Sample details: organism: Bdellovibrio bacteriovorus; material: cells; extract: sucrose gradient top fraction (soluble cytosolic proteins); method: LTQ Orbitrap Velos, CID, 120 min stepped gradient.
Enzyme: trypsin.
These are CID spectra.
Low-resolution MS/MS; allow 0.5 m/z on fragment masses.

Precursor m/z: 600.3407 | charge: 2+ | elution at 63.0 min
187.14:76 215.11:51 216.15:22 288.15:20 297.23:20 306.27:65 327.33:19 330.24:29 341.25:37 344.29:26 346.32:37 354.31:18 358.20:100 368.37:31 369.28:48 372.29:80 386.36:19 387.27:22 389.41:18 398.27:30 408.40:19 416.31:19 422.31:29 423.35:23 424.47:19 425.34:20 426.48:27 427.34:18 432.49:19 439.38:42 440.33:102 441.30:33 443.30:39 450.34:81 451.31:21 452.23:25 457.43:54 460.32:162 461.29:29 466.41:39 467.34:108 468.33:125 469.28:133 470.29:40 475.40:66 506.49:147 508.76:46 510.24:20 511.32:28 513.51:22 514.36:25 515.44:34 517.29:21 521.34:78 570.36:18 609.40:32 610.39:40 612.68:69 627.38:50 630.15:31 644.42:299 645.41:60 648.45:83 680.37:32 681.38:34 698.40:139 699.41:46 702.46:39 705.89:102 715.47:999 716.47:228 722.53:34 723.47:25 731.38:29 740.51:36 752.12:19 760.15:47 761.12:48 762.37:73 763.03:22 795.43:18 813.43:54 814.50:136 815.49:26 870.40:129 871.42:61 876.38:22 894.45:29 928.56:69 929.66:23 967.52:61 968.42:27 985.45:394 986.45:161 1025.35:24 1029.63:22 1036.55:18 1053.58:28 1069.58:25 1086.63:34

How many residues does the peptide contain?
Number of residues: 12.

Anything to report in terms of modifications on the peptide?
No, none.

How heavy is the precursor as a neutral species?
1198.667 Da; that is (m/z − 1.00728) times 2.

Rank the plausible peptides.
1. IGTNVAALNAQK | 0.98

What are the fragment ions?
y3: 346.32
y4: 460.32
y6: 644.42
y7: 715.47
y8: 814.50
y9: 928.56
y10: 1029.63
y11: 1086.63
b8: 740.51
b11: 1053.58
y4-NH3: 443.30
y7-NH3: 698.40
y10-H2O++: 506.49
y11-NH3: 1069.58
b4-NH3: 369.28
b5-H2O: 467.34
b5-NH3: 468.33
b7-H2O: 609.40
b7-NH3: 610.39
b8-H2O: 722.53
b11-NH3: 1036.55
a4 or y7++: 358.20
y4 M+1: 461.29
y6 M+1: 645.41
y7-NH3 M+1: 699.41
y7 M+1: 716.47
y8 M+1: 815.49
y9 M+1: 929.66